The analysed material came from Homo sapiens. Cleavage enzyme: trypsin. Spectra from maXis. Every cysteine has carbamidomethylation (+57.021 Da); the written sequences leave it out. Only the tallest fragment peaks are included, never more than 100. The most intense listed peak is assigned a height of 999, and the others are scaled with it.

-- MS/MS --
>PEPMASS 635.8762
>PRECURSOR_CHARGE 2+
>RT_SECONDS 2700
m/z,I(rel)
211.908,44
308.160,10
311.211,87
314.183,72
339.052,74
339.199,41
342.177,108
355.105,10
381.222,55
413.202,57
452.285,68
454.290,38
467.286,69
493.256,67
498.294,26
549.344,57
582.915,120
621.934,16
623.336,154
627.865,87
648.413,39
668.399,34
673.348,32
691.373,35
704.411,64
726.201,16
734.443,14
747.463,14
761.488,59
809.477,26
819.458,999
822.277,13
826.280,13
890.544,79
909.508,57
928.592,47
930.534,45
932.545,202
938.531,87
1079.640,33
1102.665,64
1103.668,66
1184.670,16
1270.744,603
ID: no reliable match